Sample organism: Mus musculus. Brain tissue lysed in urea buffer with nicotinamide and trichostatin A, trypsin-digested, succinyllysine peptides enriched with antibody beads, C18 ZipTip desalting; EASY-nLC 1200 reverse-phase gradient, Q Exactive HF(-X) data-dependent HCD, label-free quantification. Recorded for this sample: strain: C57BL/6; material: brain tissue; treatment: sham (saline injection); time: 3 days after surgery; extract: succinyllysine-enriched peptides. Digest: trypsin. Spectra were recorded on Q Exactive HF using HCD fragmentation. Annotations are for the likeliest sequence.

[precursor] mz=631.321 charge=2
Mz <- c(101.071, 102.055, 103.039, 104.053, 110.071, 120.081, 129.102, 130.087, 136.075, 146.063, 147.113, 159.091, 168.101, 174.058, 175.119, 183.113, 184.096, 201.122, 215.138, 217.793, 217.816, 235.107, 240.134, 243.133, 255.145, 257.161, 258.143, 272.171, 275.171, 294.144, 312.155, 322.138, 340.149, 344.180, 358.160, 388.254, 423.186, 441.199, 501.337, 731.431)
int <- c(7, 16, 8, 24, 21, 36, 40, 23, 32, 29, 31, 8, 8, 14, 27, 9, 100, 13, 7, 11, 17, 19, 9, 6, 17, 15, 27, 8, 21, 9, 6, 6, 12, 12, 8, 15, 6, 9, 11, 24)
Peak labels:
147.113  y1
275.171  y2
388.254  y3
501.337  y4
731.431  y6
174.058  b1
129.102  y1-H2O
130.087  y1-NH3
257.161  y2-H2O
258.143  y2-NH3
146.063  a1
344.180  int(TEL)
101.071  immonium Q
102.055  immonium E
104.053  immonium M
Ranking: {"(+42.01)-MEK(+100.02)TELIQK": "99%"}
Modified residues: acetylation on the N-terminus and succinylation on K3 | Elemental formula: C54H92N12O20S | Matched intensity: 43% | Bond coverage: 6 of 8 | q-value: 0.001 | Protein: 14-3-3 protein theta (Ywhaq, P68254) | Residues: 1-9 | Organism: Mus musculus